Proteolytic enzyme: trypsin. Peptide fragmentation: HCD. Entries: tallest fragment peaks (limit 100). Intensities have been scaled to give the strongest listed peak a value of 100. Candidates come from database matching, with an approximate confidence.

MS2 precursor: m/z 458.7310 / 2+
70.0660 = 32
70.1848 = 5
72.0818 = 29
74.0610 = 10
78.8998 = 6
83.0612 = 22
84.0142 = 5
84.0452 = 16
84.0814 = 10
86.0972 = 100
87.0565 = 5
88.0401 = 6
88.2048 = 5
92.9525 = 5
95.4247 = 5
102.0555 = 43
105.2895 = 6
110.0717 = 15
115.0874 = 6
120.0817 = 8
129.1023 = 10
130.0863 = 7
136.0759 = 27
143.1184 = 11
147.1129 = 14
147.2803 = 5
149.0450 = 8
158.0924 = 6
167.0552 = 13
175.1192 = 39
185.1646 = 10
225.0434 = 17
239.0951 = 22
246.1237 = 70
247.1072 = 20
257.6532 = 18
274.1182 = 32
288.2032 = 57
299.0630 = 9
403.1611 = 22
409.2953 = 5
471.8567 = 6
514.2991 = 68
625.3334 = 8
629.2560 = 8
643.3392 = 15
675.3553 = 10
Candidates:
  LC[Carbamidomethyl]EEPIR, 55%
  LC[Carbamidomethyl]EPEIR, 20%
These differ by one swap of neighbours.
Ions assigned (first sequence): Imm-P 70.0660; Imm-E-H2O 84.0452; Imm-L/I 86.0972; Imm-E 102.0555; y1-NH3 158.0924; y1 175.1192; a2 246.1237; y4++ 257.6532; b2 274.1182; y2 288.2032; b3 403.1611; y4 514.2991; y5-H2O 625.3334; b5 629.2560; y5 643.3392